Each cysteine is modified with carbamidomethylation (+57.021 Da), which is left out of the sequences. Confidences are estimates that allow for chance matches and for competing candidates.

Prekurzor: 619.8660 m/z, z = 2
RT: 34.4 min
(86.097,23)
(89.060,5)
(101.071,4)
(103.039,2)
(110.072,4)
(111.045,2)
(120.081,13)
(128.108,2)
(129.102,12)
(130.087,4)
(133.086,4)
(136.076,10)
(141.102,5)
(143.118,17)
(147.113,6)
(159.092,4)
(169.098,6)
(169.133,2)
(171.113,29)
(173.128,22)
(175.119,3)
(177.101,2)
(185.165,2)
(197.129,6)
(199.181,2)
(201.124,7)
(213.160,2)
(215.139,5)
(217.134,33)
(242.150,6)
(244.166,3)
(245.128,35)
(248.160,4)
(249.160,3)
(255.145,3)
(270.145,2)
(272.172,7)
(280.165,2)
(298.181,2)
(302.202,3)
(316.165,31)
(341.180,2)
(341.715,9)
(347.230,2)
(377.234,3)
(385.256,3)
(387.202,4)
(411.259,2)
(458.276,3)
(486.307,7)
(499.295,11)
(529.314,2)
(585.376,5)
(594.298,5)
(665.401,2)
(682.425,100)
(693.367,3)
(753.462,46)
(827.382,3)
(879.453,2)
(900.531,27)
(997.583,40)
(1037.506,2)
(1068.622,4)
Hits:
1. GLAPFAPVTLPR, probability 99%
Mods: none; Molecular formula: C59H95N15O14; Calculated monoisotopic mass: 1237.7183 Da; Cleavages seen: 10 of 11; Observed mass: 1237.717 Da
Ions assigned: Imm-L/I (86.097), Imm-F (120.081), internal AP-28 (141.102), a2 (143.118), internal AP (169.098), internal PV-28 (169.133), b2 (171.113), internal VT-28 (173.128), y1 (175.119), internal PV (197.129), internal VT (201.124), internal TL (215.139), internal PF-28 (217.134), b3 (242.150), internal PF (245.128), y2-17 (255.145), y2 (272.172), internal APF (316.165), y6^2 (341.715), y7^2 (377.234), y3 (385.256), internal APFA (387.202), internal PVTL (411.259), y4 (486.307), y9^2 (499.295), y5 (585.376), y6-17 (665.401), y6 (682.425), y7 (753.462), y8 (900.531), y9 (997.583), y10 (1068.622)

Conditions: The origin of the sample is Ursus arctos arctos. Sample details: material: blood plasma (EDTA); extract: 50K MWCO filter permeate. Proteins were cut into peptides with trypsin. The mass spectrometer used was Q Exactive HF, with HCD as the fragmentation method.